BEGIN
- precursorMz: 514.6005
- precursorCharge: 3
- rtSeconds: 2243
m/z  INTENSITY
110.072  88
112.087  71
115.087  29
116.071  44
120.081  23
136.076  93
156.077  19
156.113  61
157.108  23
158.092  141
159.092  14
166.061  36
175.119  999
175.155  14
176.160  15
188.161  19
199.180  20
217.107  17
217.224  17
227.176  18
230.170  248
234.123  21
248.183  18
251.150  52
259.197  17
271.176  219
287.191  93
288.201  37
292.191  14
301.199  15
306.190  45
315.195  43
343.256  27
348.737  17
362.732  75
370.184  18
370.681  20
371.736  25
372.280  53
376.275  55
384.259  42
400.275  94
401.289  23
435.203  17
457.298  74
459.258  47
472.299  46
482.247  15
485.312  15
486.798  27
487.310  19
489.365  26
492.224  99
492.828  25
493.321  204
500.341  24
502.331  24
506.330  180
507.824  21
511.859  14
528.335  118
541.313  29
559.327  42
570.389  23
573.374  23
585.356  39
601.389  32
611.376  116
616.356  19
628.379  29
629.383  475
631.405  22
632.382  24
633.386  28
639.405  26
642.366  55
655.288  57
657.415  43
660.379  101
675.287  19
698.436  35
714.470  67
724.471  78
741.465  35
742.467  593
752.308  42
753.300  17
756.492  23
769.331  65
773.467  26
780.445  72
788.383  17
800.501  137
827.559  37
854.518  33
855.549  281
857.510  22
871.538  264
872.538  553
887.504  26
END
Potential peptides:
- (tmt)-LESTLNYGMER: near certain
Chemical formula: C63[13C]4H109N16[15N]O22S | Calculated monoisotopic mass: 1540.7758 Da | Error: +2.5 ppm | Protein match: Coatomer subunit beta' (Copb2, O35142) | Position in protein: 263-273 | Stretches of unproven order: M9-E10
Explained peaks:
- 112.087: immonium R-NH3
- 136.076: immonium Y
- 157.108: y1-H2O
- 158.092: y1-NH3
- 175.119: y1
- 230.170: cleaved tag
- 343.256: b1
- 435.203: y3
- 472.299: b2
- 492.224: y4
- 541.313: b3-H2O
- 559.327: b3
- 632.382: a4
- 642.366: b4-H2O
- 655.288: y5
- 660.379: b4
- 752.308: y6-NH3
- 769.331: y6
- 773.467: b5
- 887.504: b6

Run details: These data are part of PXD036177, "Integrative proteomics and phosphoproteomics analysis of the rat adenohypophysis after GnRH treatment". Species of origin: Rattus norvegicus. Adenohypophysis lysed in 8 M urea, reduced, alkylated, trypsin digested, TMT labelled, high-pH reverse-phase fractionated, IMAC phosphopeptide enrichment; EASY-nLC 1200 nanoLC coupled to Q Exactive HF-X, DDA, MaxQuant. Experimental condition: material: adenohypophysis; multiplexed conditions: negative control and GnRH (gonadorelin) treated. The enzyme used for digestion was trypsin. Fragmentation = HCD.